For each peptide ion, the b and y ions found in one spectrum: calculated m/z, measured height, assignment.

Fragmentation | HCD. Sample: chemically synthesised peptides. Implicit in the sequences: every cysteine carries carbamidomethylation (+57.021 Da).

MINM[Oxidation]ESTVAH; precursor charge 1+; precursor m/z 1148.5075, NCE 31
156.077  100 (y1) | 227.114  66 (y2) | 326.182  53 (y3) | 359.175  42 (b3) | 427.230  39 (y4)
506.210  37 (b4) | 514.262  80 (y5) | 635.253  60 (b5) | 643.305  24 (y6) | 823.332  18 (b7)
904.383  43 (y8) | 993.438  20 (b9)

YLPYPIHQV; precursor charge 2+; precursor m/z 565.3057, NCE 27
246.145  2 (y2) | 277.155  21 (b2) | 297.174  3 (y5²⁺) | 374.207  2 (b3) | 378.706  1 (y6²⁺)
383.204  11 (y3) | 427.232  100 (y7²⁺) | 483.774  3 (y8²⁺) | 496.288  2 (y4) | 537.271  1 (b4)
593.341  76 (y5) | 756.404  11 (y6) | 853.457  76 (y7)

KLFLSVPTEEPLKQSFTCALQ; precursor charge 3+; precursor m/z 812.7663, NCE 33
147.076  30 (y1) | 242.186  6 (b2) | 260.160  18 (y2) | 331.198  1 (y3) | 389.255  8 (b3)
393.250  3 (b7²⁺) | 443.773  1 (b8²⁺) | 502.339  17 (b4) | 508.295  2 (b9²⁺) | 572.816  7 (b10²⁺)
589.371  12 (b5) | 688.439  100 (b6) | 741.932  1 (b13²⁺) | 805.961  9 (b14²⁺) | 849.477  28 (b15²⁺)
886.540  6 (b8) | 923.011  15 (b16²⁺) | 973.535  10 (b17²⁺) | 1015.582  14 (b9) | 1053.551  5 (b18²⁺)
1089.069  12 (b19²⁺) | 1144.625  23 (b10) | 1145.611  13 (b20²⁺) | 1354.762  5 (b12)

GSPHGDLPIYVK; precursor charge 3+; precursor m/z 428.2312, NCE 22
145.061  16 (b2) | 147.113  9 (y1) | 246.181  3 (y2) | 276.114  3 (b6²⁺) | 310.194  100 (y5²⁺)
332.656  10 (b7²⁺) | 381.182  34 (b8²⁺) | 409.245  31 (y3) | 521.290  8 (y9²⁺) | 522.329  27 (y4)
551.221  10 (b6) | 569.816  85 (y10²⁺) | 613.332  4 (y11²⁺) | 619.381  51 (y5) | 664.305  38 (b7)
904.514  5 (y8)

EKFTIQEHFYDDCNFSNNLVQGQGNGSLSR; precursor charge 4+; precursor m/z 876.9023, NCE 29
175.119  6 (y1) | 203.110  2 (b3²⁺) | 258.145  3 (b2) | 262.151  10 (y2) | 375.235  6 (y3)
405.213  6 (b3) | 438.220  2 (y9²⁺) | 462.267  5 (y4) | 502.249  8 (y10²⁺) | 507.256  3 (b8²⁺)
519.289  16 (y5) | 551.784  3 (y11²⁺) | 580.790  2 (b9²⁺) | 633.331  10 (y6) | 662.322  2 (b10²⁺)
690.353  42 (y7) | 719.836  2 (b11²⁺) | 725.974  2 (b17³⁺) | 763.988  14 (b18³⁺) | 777.349  8 (b12²⁺)
801.683  14 (b19³⁺) | 818.411  16 (y8) | 857.364  8 (b13²⁺) | 875.433  80 (y9) | 876.446  43 (b7)
914.386  22 (b14²⁺) | 987.920  15 (b15²⁺) | 1003.492  100 (y10) | 1013.505  7 (b8) | 1031.436  7 (b16²⁺)
1088.458  7 (b17²⁺) | 1102.560  39 (y11) | 1145.479  29 (b18²⁺) | 1160.573  2 (b9) | 1202.021  14 (b19²⁺)
1215.644  4 (y12) | 1251.555  4 (b20²⁺) | 1323.637  2 (b10) | 1438.664  2 (b11) | 1553.691  3 (b12)

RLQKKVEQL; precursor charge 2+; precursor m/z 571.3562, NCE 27
260.160  21 (y2) | 389.203  11 (y3) | 441.780  11 (b7²⁺) | 505.809  100 (b8²⁺) | 654.441  18 (b5)
753.509  30 (b6) | 882.552  35 (b7)

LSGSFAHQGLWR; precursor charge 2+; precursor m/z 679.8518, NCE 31
175.119  23 (y1) | 201.123  13 (b2) | 345.177  5 (b4) | 361.198  8 (y2) | 398.714  19 (y6²⁺)
434.233  6 (y7²⁺) | 474.282  5 (y3) | 507.767  11 (y8²⁺) | 531.304  33 (y4) | 551.283  10 (y9²⁺)
579.794  37 (y10²⁺) | 623.310  100 (y11²⁺) | 659.362  44 (y5) | 700.341  10 (b7) | 796.421  57 (y6)
828.400  9 (b8) | 867.458  50 (y7) | 885.421  5 (b9) | 998.505  5 (b10) | 1014.527  23 (y8)
1101.559  7 (y9) | 1158.580  15 (y10) | 1245.612  23 (y11)

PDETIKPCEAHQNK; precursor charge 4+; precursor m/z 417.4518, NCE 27
147.113  14 (y1) | 213.087  10 (b2) | 261.156  4 (y2) | 263.640  9 (y4²⁺) | 299.159  20 (y5²⁺)
328.484  18 (y8³⁺) | 342.130  11 (b3) | 426.864  6 (b11³⁺) | 442.559  10 (y11³⁺) | 443.177  28 (b4)
443.695  6 (y7²⁺) | 469.550  4 (b12³⁺) | 471.223  5 (b8²⁺) | 485.573  8 (y12³⁺) | 492.222  100 (y8²⁺)
507.565  11 (b13³⁺) | 523.916  47 (y13³⁺) | 526.273  12 (y4) | 535.745  6 (b9²⁺) | 556.261  27 (b5)
556.269  27 (y9²⁺) | 597.310  6 (y5) | 612.811  6 (y10²⁺) | 663.335  22 (y11²⁺) | 726.353  6 (y6)

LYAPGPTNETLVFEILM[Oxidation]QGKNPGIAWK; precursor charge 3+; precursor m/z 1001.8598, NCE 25
147.113  7 (y1) | 277.155  100 (b2) | 333.192  10 (y2) | 348.192  43 (b3) | 404.229  15 (y3)
445.245  10 (b4) | 502.266  5 (b5) | 623.324  3 (y11²⁺) | 671.388  15 (y6) | 679.866  4 (y12²⁺)
785.430  6 (y7) | 970.547  13 (y9) | 1152.606  4 (y20²⁺) | 1245.641  5 (y11) | 1251.657  6 (y22²⁺)
1280.167  7 (y23²⁺) | 1328.694  24 (y24²⁺) | 1364.212  4 (y25²⁺)

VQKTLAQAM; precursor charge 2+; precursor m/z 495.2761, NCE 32
150.058  100 (y1) | 221.095  54 (y2) | 228.134  34 (b2) | 229.142  3 (b4²⁺) | 321.203  4 (b6²⁺)
349.154  5 (y3) | 356.229  6 (b3) | 385.232  5 (b7²⁺) | 420.191  2 (y4) | 457.277  8 (b4)
533.275  2 (y5) | 570.361  8 (b5) | 634.323  1 (y6) | 641.398  16 (b6) | 762.418  43 (y7)
769.457  13 (b7) | 840.494  5 (b8) | 890.476  8 (y8)